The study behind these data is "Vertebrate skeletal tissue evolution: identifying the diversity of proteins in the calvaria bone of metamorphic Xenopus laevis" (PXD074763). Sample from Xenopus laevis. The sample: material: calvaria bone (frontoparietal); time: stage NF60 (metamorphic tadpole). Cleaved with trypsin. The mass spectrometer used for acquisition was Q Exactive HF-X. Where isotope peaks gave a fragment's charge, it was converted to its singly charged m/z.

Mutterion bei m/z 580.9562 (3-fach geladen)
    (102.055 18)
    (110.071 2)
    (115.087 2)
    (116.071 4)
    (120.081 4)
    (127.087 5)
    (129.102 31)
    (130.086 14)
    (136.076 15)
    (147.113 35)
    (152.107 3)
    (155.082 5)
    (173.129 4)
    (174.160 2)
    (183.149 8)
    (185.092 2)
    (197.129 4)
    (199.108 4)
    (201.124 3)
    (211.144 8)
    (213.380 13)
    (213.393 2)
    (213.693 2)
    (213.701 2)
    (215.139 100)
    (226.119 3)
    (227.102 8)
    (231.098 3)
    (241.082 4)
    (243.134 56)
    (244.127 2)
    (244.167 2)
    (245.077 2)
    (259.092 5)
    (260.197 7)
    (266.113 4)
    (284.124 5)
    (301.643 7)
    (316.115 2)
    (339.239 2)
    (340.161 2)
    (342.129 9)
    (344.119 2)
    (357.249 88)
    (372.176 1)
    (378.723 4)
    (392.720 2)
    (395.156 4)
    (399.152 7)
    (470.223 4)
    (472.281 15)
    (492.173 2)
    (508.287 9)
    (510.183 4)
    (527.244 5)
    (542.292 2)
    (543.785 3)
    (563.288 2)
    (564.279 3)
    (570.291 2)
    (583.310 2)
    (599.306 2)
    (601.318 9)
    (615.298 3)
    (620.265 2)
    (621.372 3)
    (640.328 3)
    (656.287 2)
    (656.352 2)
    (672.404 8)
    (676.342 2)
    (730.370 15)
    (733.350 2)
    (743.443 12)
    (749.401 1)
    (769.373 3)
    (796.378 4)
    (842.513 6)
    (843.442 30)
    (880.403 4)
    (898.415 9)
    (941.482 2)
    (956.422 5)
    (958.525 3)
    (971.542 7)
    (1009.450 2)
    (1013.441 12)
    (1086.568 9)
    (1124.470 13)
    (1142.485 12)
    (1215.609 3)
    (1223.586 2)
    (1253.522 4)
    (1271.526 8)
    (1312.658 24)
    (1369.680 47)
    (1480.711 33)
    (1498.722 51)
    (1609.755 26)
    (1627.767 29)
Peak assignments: 147.113 -> y1; 260.197 -> y2; 357.249 -> y3; 472.281 -> y4; 601.318 -> y5; 843.442 -> y7; 971.542 -> y8; 1086.568 -> y9; 543.785 -> y9 2+; 1215.609 -> y10; 1312.658 -> y11; 1369.680 -> y12; 1498.722 -> y13; 1627.767 -> y14; 243.134 -> b2; 372.176 -> b3; 898.415 -> b8; 129.102 -> y1-H2O; 130.086 -> y1-NH3; 339.239 -> y3-H2O; 583.310 -> y5-H2O; 599.306 -> y10-H2O 2+; 676.342 -> y12-H2O 2+; 1480.711 -> y13-H2O; 1609.755 -> y14-H2O; 880.403 -> b8-H2O; 215.139 -> a2; 127.087 -> internal-GP-CO; 155.082 -> internal-GP; 183.149 -> internal-PL-CO; 199.108 -> internal-PE-CO; 211.144 -> internal-PL; 227.102 -> internal-PE; 231.098 -> internal-EE-CO; 241.082 -> internal-EE-H2O; 244.127 -> internal-DK; 245.077 -> internal-ED; 259.092 -> internal-EE; 266.113 -> internal-EGP-H2O; 284.124 -> internal-EGP; 316.115 -> internal-EEG; 342.129 -> internal-PED; 399.152 -> internal-GPED; 470.223 -> internal-PEDK; 102.055 -> immonium E
Putative peptide: LEEGPEDKLEEDPLK
ID confidence: 99%
Molecular formula: C75H121N17O30
Precursor mass error: +0.1 ppm
Bond coverage: 13 of 14
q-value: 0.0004
Protein: Alpha-2-antiplasmin isoform X1 (serpinf2.L, A0A1L8HD88)
Protein's organism: Xenopus laevis
Neutral mass: 1739.847 Da